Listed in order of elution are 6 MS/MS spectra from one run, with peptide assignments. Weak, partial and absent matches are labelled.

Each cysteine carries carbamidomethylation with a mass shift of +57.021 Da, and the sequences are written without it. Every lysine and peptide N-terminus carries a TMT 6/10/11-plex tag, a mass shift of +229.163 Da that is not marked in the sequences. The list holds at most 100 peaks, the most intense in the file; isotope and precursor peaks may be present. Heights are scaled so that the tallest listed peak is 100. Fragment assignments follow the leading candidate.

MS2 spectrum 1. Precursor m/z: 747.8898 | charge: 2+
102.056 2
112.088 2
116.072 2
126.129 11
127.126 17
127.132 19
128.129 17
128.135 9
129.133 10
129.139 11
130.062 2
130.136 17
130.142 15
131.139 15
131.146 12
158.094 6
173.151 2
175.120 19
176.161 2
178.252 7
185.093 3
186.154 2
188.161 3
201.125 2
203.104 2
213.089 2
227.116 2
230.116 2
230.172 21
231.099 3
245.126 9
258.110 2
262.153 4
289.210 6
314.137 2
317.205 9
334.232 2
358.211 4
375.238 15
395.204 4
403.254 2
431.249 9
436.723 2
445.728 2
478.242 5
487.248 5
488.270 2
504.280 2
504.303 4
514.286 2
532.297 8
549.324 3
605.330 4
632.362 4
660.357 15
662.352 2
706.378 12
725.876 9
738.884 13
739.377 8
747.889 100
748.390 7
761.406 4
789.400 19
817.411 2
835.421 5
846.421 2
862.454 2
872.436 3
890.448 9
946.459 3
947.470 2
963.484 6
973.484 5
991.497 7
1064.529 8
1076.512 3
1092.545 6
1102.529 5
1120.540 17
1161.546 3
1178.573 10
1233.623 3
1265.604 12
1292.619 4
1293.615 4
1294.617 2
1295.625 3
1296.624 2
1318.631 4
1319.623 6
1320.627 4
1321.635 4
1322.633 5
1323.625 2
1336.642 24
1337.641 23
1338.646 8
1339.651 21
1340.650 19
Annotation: 175.120 y1 | 262.153 y2 | 375.238 y3 | 504.280 y4 | 605.330 y5 | 706.378 y6 | 835.421 y7 | 963.484 y8 | 1064.529 y9 | 1178.573 y10 | 317.205 b1 | 431.249 b2 | 532.297 b3 | 660.357 b4 | 789.400 b5 | 890.448 b6 | 991.497 b7 | 1120.540 b8 | 1233.623 b9 | 158.094 y1-NH3 | 245.126 y2-NH3 | 358.211 y3-NH3 | 817.411 y7-H2O | 946.459 y8-NH3 | 1161.546 y10-NH3 | 514.286 b3-H2O | 872.436 b6-H2O | 973.484 b7-H2O | 1102.529 b8-H2O | 289.210 a1 | 403.254 a2 | 504.303 a3 | 632.362 a4 | 761.406 a5 | 862.454 a6 | 1092.545 a8 | 738.884 parent-H2O(2+) | 739.377 parent-NH3(2+) | 747.889 parent(2+) | 185.093 TT-H2O internal | 201.125 LS internal | 203.104 TT internal | 213.089 ET-H2O internal | 230.116 TQ internal | 231.099 ET internal | 258.110 QE internal | 102.056 immonium E | 112.088 immonium R-NH3 | 230.172 whole tag | 126.129 tag reporter | 127.126 tag reporter | 127.132 tag reporter | 128.129 tag reporter | 128.135 tag reporter | 129.133 tag reporter | 129.139 tag reporter | 130.136 tag reporter | 130.142 tag reporter | 131.139 tag reporter | 131.146 tag reporter | 748.390 parent(2+) iso1 | 947.470 y8-NH3 iso1
Possible identities:
1. SNTQETTELSR - confident, 99%
Intensity explained: 73% | Precursor neutral mass: 1493.765 Da | Order not fixed by the main ion series: none

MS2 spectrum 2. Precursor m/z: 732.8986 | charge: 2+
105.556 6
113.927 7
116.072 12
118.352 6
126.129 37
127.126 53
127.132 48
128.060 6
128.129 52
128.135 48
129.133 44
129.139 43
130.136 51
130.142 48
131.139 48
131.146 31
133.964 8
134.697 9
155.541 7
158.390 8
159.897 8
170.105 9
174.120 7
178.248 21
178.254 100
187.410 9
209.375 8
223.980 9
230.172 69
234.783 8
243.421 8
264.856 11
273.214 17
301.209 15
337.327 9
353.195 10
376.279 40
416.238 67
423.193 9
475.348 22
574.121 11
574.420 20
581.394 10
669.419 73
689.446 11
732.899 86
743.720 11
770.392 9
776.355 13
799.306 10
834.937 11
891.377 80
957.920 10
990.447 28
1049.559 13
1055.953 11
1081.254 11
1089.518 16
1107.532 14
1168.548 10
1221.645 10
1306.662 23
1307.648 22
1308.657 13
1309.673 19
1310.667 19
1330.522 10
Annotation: 376.279 y1 | 475.348 y2 | 574.420 y3 | 689.446 y4 | 1049.559 y7 | 301.209 b1 | 416.238 b2 | 776.355 b5 | 891.377 b6 | 990.447 b7 | 1089.518 b8 | 273.214 a1 | 732.899 parent(2+) | 230.172 whole tag | 126.129 tag reporter | 127.126 tag reporter | 127.132 tag reporter | 128.129 tag reporter | 128.135 tag reporter | 129.133 tag reporter | 129.139 tag reporter | 130.136 tag reporter | 130.142 tag reporter | 131.139 tag reporter | 131.146 tag reporter
Possible identities:
1. ADMNDDVVK - confident, 99%
Intensity explained: 63% | Precursor neutral mass: 1463.783 Da | Order not fixed by the main ion series: M3-D5

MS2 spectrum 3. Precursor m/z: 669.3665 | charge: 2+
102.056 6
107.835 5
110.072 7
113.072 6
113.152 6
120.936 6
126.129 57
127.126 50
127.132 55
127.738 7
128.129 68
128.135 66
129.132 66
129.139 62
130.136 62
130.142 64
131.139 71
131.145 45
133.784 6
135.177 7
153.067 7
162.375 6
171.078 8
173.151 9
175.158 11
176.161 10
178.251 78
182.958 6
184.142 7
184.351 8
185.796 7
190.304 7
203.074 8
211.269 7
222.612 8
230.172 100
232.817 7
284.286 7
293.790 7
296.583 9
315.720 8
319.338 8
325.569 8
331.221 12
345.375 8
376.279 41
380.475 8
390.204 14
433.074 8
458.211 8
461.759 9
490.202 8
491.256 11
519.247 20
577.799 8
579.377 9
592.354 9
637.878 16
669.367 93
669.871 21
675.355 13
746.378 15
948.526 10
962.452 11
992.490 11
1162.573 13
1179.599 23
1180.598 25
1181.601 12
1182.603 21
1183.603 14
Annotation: 376.279 y1 | 592.354 y3 | 948.526 y6 | 390.204 b1 | 519.247 b2 | 746.378 b4 | 962.452 b6 | 491.256 a2 | 669.367 parent(2+) | 102.056 immonium E | 230.172 whole tag | 126.129 tag reporter | 127.126 tag reporter | 127.132 tag reporter | 128.129 tag reporter | 128.135 tag reporter | 129.132 tag reporter | 129.139 tag reporter | 130.136 tag reporter | 130.142 tag reporter | 131.139 tag reporter | 131.145 tag reporter | 669.871 parent(2+) iso1
Possible identities:
1. CELNSEK - likely, 80%
2. anything else - unlikely, 20%
Precursor neutral mass: 1336.718 Da

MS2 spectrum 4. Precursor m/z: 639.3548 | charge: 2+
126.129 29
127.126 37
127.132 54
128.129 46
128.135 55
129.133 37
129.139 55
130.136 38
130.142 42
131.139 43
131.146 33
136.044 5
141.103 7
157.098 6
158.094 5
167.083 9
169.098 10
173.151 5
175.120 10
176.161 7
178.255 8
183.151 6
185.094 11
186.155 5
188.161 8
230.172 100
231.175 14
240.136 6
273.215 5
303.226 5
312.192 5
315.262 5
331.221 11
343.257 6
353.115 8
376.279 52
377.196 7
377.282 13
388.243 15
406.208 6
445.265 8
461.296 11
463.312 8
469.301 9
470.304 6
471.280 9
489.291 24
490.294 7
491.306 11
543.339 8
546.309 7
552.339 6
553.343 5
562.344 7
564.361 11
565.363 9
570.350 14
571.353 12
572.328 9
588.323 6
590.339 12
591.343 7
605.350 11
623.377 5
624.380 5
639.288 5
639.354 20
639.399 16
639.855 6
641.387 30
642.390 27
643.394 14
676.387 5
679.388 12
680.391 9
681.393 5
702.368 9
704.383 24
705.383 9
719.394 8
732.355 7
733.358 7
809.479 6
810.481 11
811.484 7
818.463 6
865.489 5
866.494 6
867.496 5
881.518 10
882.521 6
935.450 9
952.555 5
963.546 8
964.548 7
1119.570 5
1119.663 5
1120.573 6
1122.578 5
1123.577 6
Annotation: 175.120 y1 | 406.208 y4 | 935.450 y9 | 343.257 b1 | 543.339 b3 | 158.094 y1-NH3 | 315.262 a1 | 639.354 parent(2+) | 230.172 whole tag | 126.129 tag reporter | 127.126 tag reporter | 127.132 tag reporter | 128.129 tag reporter | 128.135 tag reporter | 129.133 tag reporter | 129.139 tag reporter | 130.136 tag reporter | 130.142 tag reporter | 131.139 tag reporter | 131.146 tag reporter | 231.175 whole tag iso1 | 639.855 parent(2+) iso1
Possible identities:
1. LAELSESGSR - probable, 90%
Intensity explained: 47% | Precursor neutral mass: 1276.695 Da | Order not fixed by the main ion series: A2-E3, L4-E6, S7-S9

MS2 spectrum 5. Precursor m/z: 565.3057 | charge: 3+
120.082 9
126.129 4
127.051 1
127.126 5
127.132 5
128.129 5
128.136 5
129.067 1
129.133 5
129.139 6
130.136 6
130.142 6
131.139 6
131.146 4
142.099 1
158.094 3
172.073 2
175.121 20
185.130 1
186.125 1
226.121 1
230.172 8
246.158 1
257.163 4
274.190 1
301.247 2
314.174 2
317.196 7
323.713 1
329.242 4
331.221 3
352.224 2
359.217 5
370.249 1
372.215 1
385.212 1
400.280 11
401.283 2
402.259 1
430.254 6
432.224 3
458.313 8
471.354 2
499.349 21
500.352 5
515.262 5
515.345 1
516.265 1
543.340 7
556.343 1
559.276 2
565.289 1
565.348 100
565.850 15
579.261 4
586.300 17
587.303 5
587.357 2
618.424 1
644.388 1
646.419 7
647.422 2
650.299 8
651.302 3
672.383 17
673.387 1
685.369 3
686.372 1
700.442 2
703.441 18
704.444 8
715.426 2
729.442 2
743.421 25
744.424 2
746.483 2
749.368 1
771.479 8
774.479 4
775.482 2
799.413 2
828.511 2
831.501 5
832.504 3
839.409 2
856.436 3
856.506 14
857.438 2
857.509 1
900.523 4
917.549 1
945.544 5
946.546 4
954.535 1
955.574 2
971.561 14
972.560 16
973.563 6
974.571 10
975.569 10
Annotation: 175.121 y1 | 246.158 y2 | 317.196 y3 | 432.224 y4 | 579.261 y5 | 650.299 y6 | 749.368 y7 | 329.242 b1 | 400.280 b2 | 499.349 b3 | 646.419 b4 | 703.441 b5 | 774.479 b6 | 831.501 b7 | 945.544 b8 | 158.094 y1-NH3 | 515.262 y5-CH4SO | 586.300 y6-CH4SO | 685.369 y7-CH4SO | 799.413 y8-CH4SO | 856.436 y9-CH4SO | 301.247 a1 | 471.354 a3 | 618.424 a4 | 746.483 a6 | 917.549 a8 | 120.082 immonium F | 230.172 whole tag | 126.129 tag reporter | 127.126 tag reporter | 127.132 tag reporter | 128.129 tag reporter | 128.136 tag reporter | 129.133 tag reporter | 129.139 tag reporter | 130.136 tag reporter | 130.142 tag reporter | 131.139 tag reporter | 131.146 tag reporter | 401.283 b2 iso1 | 500.352 b3 iso1 | 516.265 y5-CH4SO iso1 | 587.303 y6-CH4SO iso1 | 647.422 b4 iso1 | 651.302 y6 iso1 | 686.372 y7-CH4SO iso1 | 704.444 b5 iso1 | 775.482 b6 iso1 | 832.504 b7 iso1 | 857.438 y9-CH4SO iso1 | 946.546 b8 iso1
Possible identities:
1. VAVFGAGNVAM[+15.9949]DAAR - confident, 99%
Intensity explained: 46% | Precursor neutral mass: 1692.895 Da | Order not fixed by the main ion series: none
Probably mixed in: EAIEALVR [z=2] - 274.190 y2 | 430.254 b2 | 458.313 y4 | 543.340 b3 | 587.357 y5 | 672.383 b4 | 700.442 y6 | 743.421 b5 | 771.479 y7 | 856.506 b6 | 955.574 b7

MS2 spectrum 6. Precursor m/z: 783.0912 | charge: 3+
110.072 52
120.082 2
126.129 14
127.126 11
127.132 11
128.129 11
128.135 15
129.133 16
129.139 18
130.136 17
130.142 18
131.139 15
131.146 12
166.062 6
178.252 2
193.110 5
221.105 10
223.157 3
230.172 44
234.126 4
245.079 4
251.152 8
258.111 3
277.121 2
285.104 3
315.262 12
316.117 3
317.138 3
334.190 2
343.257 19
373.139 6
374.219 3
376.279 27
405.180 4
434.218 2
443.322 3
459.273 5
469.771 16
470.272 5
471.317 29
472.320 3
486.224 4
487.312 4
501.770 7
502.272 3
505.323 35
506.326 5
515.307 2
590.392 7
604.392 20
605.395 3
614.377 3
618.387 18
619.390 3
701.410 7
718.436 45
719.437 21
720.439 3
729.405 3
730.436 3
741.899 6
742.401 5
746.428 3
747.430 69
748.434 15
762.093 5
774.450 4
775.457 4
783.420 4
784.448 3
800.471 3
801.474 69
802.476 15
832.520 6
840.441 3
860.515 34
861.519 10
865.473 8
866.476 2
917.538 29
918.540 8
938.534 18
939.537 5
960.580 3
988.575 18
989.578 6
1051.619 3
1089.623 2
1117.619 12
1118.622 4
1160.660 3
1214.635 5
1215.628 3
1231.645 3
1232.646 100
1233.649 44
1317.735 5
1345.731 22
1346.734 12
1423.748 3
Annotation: 376.279 y1 | 505.323 y2 | 604.392 y3 | 718.436 y4 | 865.473 y5 | 501.770 y6(2+) | 343.257 b1 | 471.317 b2 | 618.387 b3 | 747.430 b4 | 860.515 b5 | 917.538 b6 | 988.575 b7 | 1117.619 b8 | 1232.646 b9 | 1345.731 b10 | 741.899 b11(2+) | 487.312 y2-H2O | 701.410 y4-NH3 | 801.474 y5-CH4SO | 938.534 y6-CH4SO | 469.771 y6-CH4SO(2+) | 1051.619 y7-CH4SO | 1423.748 y11-CH4SO | 1214.635 b9-H2O | 315.262 a1 | 443.322 a2 | 590.392 a3 | 719.437 a4 | 832.520 a5 | 960.580 a7 | 1089.623 a8 | 1317.735 a10 | 223.157 IH-CO internal | 245.079 ED internal | 251.152 IH internal | 258.111 GAE internal | 277.121 FE internal | 285.104 HM[+15.9949] internal | 316.117 AED internal | 373.139 GAED internal | 405.180 QFE internal | 110.072 immonium H | 120.082 immonium F | 230.172 whole tag | 126.129 tag reporter | 127.126 tag reporter | 127.132 tag reporter | 128.129 tag reporter | 128.135 tag reporter | 129.133 tag reporter | 129.139 tag reporter | 130.136 tag reporter | 130.142 tag reporter | 131.139 tag reporter | 131.146 tag reporter | 470.272 y6-CH4SO(2+) iso1 | 472.320 b2 iso1 | 502.272 y6(2+) iso1 | 506.326 y2 iso1 | 605.395 y3 iso1 | 619.390 b3 iso1 | 720.439 a4 iso1 | 742.401 b11(2+) iso1 | 748.434 b4 iso1 | 802.476 y5-CH4SO iso1 | 861.519 b5 iso1 | 866.476 y5 iso1 | 918.540 b6 iso1 | 939.537 y6-CH4SO iso1 | 989.578 b7 iso1 | 1118.622 b8 iso1 | 1215.628 b9-H2O iso1 | 1233.649 b9 iso1 | 1346.734 b10 iso1
Possible identities:
1. IQFEIGAEDIHM[+15.9949]NVEK - confident, 99%
Intensity explained: 92% | Precursor neutral mass: 2346.252 Da | Order not fixed by the main ion series: none

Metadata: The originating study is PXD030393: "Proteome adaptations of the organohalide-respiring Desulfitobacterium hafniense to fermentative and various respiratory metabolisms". Sample origin: Desulfitobacterium hafniense DCB-2. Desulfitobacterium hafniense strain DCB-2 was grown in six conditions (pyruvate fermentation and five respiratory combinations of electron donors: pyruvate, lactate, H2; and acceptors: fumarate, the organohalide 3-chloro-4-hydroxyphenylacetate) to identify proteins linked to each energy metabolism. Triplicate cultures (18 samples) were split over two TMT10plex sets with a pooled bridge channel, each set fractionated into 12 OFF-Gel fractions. Experimental condition: strain: DCB-2; material: cells; extract: OFF-Gel peptide fraction; fraction: 02. Cleaved with trypsin. Instrument: Orbitrap Fusion Lumos; fragmentation: HCD.